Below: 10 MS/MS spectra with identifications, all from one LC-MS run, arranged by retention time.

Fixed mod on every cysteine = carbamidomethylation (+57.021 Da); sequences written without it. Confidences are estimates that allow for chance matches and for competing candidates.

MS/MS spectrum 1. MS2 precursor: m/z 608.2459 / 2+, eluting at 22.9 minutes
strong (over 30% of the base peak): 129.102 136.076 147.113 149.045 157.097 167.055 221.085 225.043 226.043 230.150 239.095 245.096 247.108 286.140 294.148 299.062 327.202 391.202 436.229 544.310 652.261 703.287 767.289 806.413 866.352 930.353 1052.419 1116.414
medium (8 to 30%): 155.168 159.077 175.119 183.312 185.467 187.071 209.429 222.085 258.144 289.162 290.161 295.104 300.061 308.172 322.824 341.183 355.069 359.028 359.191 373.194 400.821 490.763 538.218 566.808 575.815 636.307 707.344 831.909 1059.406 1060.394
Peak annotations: 147.113 y1, 294.148 y2, 538.218 y4, 652.261 y5, 767.289 y6, 930.353 y7, 1116.414 y9, 157.097 b2, 286.140 b3, 230.150 y2-CH4SO, 359.191 y3-CH4SO, 703.287 y6-CH4SO, 866.352 y7-CH4SO, 1052.419 y9-CH4SO, 129.102 a2, 258.144 a3, 136.076 immonium Y
Best hit: VGEYDNDEM(+15.99)K (0.99)
Calculated monoisotopic mass: 1214.4761 Da
Mass error: +0.9 ppm
Explained intensity: 39%
Bond coverage: 8 of 9
Source protein: Uncharacterized protein (EHI_008670, C4M0N1)
Protein positions: 597-606
Stretches of unproven order: D7-E8

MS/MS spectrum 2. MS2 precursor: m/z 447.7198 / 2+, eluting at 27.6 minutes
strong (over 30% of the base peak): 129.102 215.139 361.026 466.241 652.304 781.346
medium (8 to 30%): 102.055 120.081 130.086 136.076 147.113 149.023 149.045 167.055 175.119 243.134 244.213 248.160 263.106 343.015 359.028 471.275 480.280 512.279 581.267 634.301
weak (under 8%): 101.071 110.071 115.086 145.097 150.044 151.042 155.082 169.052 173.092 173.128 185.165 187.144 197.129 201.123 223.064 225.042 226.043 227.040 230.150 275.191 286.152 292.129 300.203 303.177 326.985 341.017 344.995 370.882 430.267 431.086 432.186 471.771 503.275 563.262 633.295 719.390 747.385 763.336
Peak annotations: 175.119 y1, 303.177 y2, 466.241 y3, 581.267 y4, 652.304 y5, 781.346 y6, 243.134 b2, 286.152 y2-NH3, 563.262 y4-H2O, 763.336 y6-H2O, 215.139 a2, 101.071 immonium Q, 102.055 immonium E, 136.076 immonium Y
Best hit: LEADYQR (0.99)
Calculated monoisotopic mass: 893.4243 Da
Mass error: +0.8 ppm
Explained intensity: 33%
Bond coverage: 6 of 6
Source protein: Vacuolar ATP synthase subunit E, putative (EHI_182550, C4LV36)
Protein positions: 51-57
Stretches of unproven order: none

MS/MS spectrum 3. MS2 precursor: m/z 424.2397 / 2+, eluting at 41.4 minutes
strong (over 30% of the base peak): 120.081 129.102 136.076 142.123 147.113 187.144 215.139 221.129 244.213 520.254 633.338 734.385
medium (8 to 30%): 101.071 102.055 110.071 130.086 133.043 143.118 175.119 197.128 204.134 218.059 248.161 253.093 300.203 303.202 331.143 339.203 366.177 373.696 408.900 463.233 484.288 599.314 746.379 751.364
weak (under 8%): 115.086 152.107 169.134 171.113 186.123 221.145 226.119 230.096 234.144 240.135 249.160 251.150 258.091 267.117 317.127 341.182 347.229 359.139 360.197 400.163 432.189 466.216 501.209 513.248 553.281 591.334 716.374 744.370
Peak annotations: 147.113 y1, 204.134 y2, 303.202 y3, 463.233 y4, 520.254 y5, 633.338 y6, 734.385 y7, 215.139 b2, 129.102 y1-H2O, 130.086 y1-NH3, 186.123 y2-H2O, 716.374 y7-H2O, 197.128 b2-H2O, 187.144 a2, 143.118 int. IG-CO, 171.113 int. IG, 218.059 int. GC, 317.127 int. GCV, 331.143 int. IGC, 432.189 int. TIGC, 133.043 immonium C(cam)
Best hit: ITIGCVGK (0.99)
Calculated monoisotopic mass: 846.4633 Da
Mass error: +1.8 ppm
Explained intensity: 58%
Bond coverage: 7 of 7
Source protein: Gal/GalNAc lectin subunit Igl2 (EHI_065330, C4M6L0)
Protein positions: 473-480
Stretches of unproven order: none

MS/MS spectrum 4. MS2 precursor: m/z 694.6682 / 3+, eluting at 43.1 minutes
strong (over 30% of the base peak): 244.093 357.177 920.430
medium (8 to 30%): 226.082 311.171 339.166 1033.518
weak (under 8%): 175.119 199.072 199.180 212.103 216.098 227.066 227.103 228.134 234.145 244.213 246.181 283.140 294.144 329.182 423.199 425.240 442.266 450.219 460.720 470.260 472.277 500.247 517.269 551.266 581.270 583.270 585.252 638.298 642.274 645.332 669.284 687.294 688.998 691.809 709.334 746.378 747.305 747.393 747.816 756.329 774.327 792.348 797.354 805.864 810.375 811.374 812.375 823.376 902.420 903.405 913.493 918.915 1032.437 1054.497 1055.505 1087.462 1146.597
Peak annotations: 246.181 y2, 472.277 y4, 913.493 y8, 500.247 b4, 294.144 b5++, 747.305 b6, 1032.437 b9, 585.252 b10++, 642.274 b11++, 691.809 b12++, 756.329 b13++, 805.864 b14++, 918.915 b16++, 1033.518 y9-NH3, 517.269 y9-NH3++, 747.816 b13-NH3++, 797.354 b14-NH3++, 688.998 precursor-NH3+++
Best hit: RLDDSCPSTHNVEVPEVK (0.99)
Calculated monoisotopic mass: 2080.9848 Da
Mass error: -1.0 ppm
Explained intensity: 16%
Bond coverage: 10 of 17
Stretches of unproven order: R1-D4, P7-T9, P15-E16, V17-K18
Likely also present: ENLLPNASTSESK [z=2] - 234.145 y2, 244.093 b2, 357.177 b3, 450.219 y4, 470.260 b4, 551.266 y5, 638.298 y6, 709.334 y7, 823.376 y8, 920.430 y9, 1146.597 y11

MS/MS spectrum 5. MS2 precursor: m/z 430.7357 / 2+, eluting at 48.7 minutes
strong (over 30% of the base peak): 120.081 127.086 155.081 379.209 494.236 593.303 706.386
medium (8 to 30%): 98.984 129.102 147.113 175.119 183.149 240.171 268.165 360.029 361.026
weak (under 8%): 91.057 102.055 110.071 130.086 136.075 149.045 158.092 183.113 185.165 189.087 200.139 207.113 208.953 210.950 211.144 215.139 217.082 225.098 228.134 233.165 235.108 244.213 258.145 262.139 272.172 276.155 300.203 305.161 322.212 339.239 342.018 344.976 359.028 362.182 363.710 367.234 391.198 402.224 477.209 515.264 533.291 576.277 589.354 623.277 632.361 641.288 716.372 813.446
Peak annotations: 175.119 y1, 379.209 y3, 494.236 y4, 593.303 y5, 706.386 y6, 402.224 y7++, 155.081 b2, 268.165 b3, 367.234 b4, 158.092 y1-NH3, 305.161 y2-NH3, 362.182 y3-NH3, 477.209 y4-NH3, 576.277 y5-NH3, 127.086 a2, 240.171 a3, 339.239 a4, 183.149 int. PI-CO, 211.144 int. PI, 120.081 immonium F
Best hit: GPIVDGFR (0.99)
Calculated monoisotopic mass: 859.4552 Da
Mass error: +1.9 ppm
Explained intensity: 74%
Bond coverage: 6 of 7
Stretches of unproven order: G6-F7

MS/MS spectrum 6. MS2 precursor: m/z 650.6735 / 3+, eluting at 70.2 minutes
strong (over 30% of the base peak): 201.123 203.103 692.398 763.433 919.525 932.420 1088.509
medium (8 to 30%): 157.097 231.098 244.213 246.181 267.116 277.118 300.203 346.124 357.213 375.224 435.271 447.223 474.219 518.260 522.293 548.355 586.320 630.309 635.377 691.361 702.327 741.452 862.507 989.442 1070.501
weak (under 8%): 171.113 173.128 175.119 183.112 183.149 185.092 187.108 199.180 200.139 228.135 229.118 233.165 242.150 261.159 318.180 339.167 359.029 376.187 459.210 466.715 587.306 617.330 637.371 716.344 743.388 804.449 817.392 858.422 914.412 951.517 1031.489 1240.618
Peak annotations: 246.181 y2, 375.224 y3, 522.293 y4, 635.377 y5, 692.398 y6, 763.433 y7, 862.507 y8, 919.525 y9, 231.098 b2, 346.124 b3, 459.210 b4, 587.306 b5, 716.344 b6, 817.392 b7, 932.420 b8, 466.715 b8++, 1031.489 b9, 1088.509 b10, 357.213 y3-H2O, 914.412 b8-H2O, 1070.501 b10-H2O, 203.103 a2, 157.097 int. VG, 171.113 int. VA, 201.123 int. DL-CO, 228.135 int. GVA, 229.118 int. DL, 233.165 int. LF-CO, 242.150 int. AGL, 261.159 int. LF, 277.118 int. FE, 318.180 int. GLF, 376.187 int. FEV, 447.223 int. GLFE, 474.219 int. KETD
Best hit: TEDLKETDVGVAGLFEVK (0.99)
Calculated monoisotopic mass: 1948.9993 Da
Mass error: -0.3 ppm
Explained intensity: 72%
Bond coverage: 15 of 17
Source protein: T-complex protein 1 subunit gamma (EHI_158250, C4M2E4)
Protein positions: 337-354
Stretches of unproven order: T1-E2, V17-K18

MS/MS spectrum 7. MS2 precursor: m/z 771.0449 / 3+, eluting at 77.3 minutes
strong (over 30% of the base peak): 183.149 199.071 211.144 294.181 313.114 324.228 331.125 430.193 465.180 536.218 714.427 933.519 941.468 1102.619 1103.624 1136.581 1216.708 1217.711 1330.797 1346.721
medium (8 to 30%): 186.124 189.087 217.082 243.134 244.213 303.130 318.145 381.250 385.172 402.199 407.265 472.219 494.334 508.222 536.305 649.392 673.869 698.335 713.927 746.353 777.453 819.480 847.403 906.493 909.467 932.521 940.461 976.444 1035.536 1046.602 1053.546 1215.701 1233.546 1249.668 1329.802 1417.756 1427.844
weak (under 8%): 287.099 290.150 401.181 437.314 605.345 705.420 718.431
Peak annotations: 294.181 y2, 407.265 y3, 536.305 y4, 649.392 y5, 777.453 y6, 906.493 y7, 1035.536 y8, 1136.581 y9, 1249.668 y10, 1346.721 y11, 673.869 y11++, 1417.756 y12, 941.468 y16++, 217.082 b2, 331.125 b3, 430.193 b4, 909.467 y16-CH4SO++, 199.071 b2-H2O, 313.114 b3-H2O, 189.087 a2, 303.130 a3, 402.199 a4, 318.145 int. PGY, 465.180 int. PGYM(+15.99), 536.218 int. PGYM(+15.99)A, 698.335 int. PLTEEQ
Best hit: DTNVPGYM(+15.99)APLTEEQLEIFK (0.99)
Calculated monoisotopic mass: 2310.1090 Da
Mass error: +1.7 ppm
Explained intensity: 45%
Bond coverage: 14 of 19
Source protein: DNA/RNA-binding protein Alba-like domain-containing protein (EHI_006070, C4M2P1)
Protein positions: 124-143
Stretches of unproven order: D1-T2, P5-M8, F19-K20
Likely also present: IPIIGINTLQTISR [z=2] - 211.144 b2, 324.228 b3, 437.314 b4, 494.334 b5, 932.521 y8, 1102.619 y10, 1215.701 y11

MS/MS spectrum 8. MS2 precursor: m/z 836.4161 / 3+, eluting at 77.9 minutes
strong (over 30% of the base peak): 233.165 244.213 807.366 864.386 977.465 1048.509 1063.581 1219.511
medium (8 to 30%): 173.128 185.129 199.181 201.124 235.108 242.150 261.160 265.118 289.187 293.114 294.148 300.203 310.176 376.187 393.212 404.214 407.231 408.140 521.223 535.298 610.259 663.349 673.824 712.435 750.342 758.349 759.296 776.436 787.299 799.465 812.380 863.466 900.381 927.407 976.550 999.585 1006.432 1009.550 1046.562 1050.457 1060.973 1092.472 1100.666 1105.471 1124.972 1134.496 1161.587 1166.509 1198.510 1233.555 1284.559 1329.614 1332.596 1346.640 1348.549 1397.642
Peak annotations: 289.187 y3, 404.214 y4, 750.342 y8, 807.366 y9, 864.386 y10, 977.465 y11, 1048.509 y12, 1161.587 y13, 242.150 b3, 1233.555 b12, 1346.640 b13, 201.124 y2-NH3, 1329.614 b13-NH3
Best hit: GLAVM(+15.99)NTFGPDNIIAIGGGSAMDAAK (0.90)
Calculated monoisotopic mass: 2506.2196 Da
Mass error: +2.7 ppm
Explained intensity: 29%
Bond coverage: 10 of 25
Stretches of unproven order: G1-A3, V4-N12, G19-M22, A24-K26

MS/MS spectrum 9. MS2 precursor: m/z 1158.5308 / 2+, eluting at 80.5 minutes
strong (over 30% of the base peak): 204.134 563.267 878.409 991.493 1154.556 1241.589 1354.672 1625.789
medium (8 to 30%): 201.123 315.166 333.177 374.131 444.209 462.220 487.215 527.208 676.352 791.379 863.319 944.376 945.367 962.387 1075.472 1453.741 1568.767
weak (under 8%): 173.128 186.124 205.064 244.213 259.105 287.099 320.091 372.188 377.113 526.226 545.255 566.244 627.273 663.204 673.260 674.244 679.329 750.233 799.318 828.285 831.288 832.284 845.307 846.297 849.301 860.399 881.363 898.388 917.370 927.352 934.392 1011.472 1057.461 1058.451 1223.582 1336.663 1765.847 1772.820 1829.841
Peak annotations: 204.134 y2, 333.177 y3, 462.220 y4, 563.267 y5, 676.352 y6, 791.379 y7, 878.409 y8, 991.493 y9, 1154.556 y10, 1241.589 y11, 1354.672 y12, 1453.741 y13, 1568.767 y14, 1625.789 y15, 1772.820 y16, 1829.841 y17, 201.123 b2, 372.188 b4, 487.215 b5, 863.319 b9, 962.387 b10, 1075.472 b11, 186.124 y2-H2O, 315.166 y3-H2O, 444.209 y4-H2O, 545.255 y5-H2O, 860.399 y8-H2O, 1223.582 y11-H2O, 1336.663 y12-H2O, 1765.847 y17-CH4SO, 526.226 b6-H2O, 527.208 b6-NH3, 627.273 b7-CH4SO, 673.260 b7-H2O, 674.244 b7-NH3, 799.318 b9-CH4SO, 845.307 b9-H2O, 846.297 b9-NH3, 898.388 b10-CH4SO, 944.376 b10-H2O, 945.367 b10-NH3, 1011.472 b11-CH4SO, 1057.461 b11-H2O, 1058.451 b11-NH3, 173.128 a2, 934.392 a10, 205.064 int. GM(+15.99), 259.105 int. SGN, 287.099 int. GND, 320.091 int. DGM(+15.99), 374.131 int. SGND, 377.113 int. DGM(+15.99)G
Best hit: LSGNDGM(+15.99)GDVISYISDITEEGK (0.99)
Calculated monoisotopic mass: 2315.0475 Da
Mass error: -0.2 ppm
Explained intensity: 93%
Bond coverage: 18 of 21
Source protein: Leucine-rich repeat containing protein (EHI_177990, C4M553)
Protein positions: 623-644
Stretches of unproven order: L1-S2, G3-N4, G21-K22

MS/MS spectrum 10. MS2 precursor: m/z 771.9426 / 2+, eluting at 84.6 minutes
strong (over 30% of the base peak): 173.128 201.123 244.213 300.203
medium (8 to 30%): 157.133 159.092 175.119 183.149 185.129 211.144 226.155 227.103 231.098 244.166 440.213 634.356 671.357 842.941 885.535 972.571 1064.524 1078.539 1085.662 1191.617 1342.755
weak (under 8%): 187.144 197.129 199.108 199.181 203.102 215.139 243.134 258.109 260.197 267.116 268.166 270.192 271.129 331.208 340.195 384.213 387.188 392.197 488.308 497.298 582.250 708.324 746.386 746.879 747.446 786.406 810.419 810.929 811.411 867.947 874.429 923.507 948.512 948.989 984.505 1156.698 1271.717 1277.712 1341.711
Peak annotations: 260.197 y2, 488.308 y4, 885.535 y8, 972.571 y9, 1085.662 y10, 1156.698 y11, 1271.717 y12, 1342.755 y13, 201.123 b2, 387.188 b4, 440.213 b5-H2O, 173.128 a2, 244.166 a3, 258.109 int. ADA
Best hit: TVADALSGNLLEVLK (0.99)
Calculated monoisotopic mass: 1541.8665 Da
Mass error: +2.7 ppm
Explained intensity: 26%
Bond coverage: 8 of 14
Source protein: Uncharacterized protein (EHI_055690, C4M7B1)
Protein positions: 282-296
Stretches of unproven order: T1-V2, G8-L11, E12-V13, L14-K15

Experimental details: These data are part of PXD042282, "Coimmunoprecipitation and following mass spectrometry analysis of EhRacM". The biological source of the sample is Entamoeba histolytica HM-1:IMSS. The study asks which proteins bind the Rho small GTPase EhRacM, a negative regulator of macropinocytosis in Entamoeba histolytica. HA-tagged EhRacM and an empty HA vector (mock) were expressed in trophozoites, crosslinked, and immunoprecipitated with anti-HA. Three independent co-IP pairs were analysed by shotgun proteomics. DSP crosslinking, anti-HA agarose immunoprecipitation, HA-peptide elution; SP3 cleanup, reduction/alkylation, on-bead trypsin digestion; nanoLC C18 reverse-phase, Orbitrap Fusion Lumos DDA with HCD; Mascot/Scaffold search. The sample: strain: HM-1:IMSS; material: trophozoites; genotype: empty vector (pEhEx-HA mock); treatment: DSP crosslinking; medium: BIS medium; extract: anti-HA co-immunoprecipitation eluate. Protease for the digest: trypsin. Which instrument? Orbitrap Fusion Lumos.